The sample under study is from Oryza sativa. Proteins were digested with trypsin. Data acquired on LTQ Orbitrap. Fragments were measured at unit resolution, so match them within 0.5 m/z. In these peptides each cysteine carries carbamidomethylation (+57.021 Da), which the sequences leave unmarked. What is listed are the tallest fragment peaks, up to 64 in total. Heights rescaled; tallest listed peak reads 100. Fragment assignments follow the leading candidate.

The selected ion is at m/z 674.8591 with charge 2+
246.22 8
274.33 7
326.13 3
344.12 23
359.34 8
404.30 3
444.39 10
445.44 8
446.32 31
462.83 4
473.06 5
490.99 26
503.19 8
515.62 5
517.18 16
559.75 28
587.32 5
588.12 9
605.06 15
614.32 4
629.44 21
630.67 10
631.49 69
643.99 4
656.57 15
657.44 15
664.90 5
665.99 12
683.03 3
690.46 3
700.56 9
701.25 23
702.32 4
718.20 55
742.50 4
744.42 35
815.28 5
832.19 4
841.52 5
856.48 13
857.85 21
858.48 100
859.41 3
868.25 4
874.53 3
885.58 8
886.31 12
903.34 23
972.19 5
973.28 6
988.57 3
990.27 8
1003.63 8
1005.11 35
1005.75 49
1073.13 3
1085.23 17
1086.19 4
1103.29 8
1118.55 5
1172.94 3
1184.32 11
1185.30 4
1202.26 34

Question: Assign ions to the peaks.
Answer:
- 246.22: y2 +VK
- 359.34: y3 +I
- 446.32: y4 +S
- 517.18: y5 +A
- 631.49: y6 +N
- 744.42: y7 +I
- 858.48: y8 +N
- 1005.75: y9 +F
- 503.19: y9(2+)
- 1118.55: y10 +L
- 559.75: y10(2+)
- 344.12: b3 +DDL
- 490.99: b4 +F
- 605.06: b5 +N
- 718.20: b6 +I
- 832.19: b7 +N
- 903.34: b8 +A
- 990.27: b9 +S
- 1103.29: b10 +I
- 1202.26: b11 +V
- 614.32: y6-17
- 841.52: y8-17
- 988.57: y9-17
- 326.13: b3-18
- 473.06: b4-18
- 587.32: b5-18
- 588.12: b5-17
- 701.25: b6-17
- 815.28: b7-17
- 886.31: b8-17
- 973.28: b9-17
- 665.99: prec-18(2+)
- 702.32: b6-17 iso1
- 859.41: y8 iso1

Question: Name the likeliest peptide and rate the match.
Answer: DDLFNINASIVK
Probability correct: 99%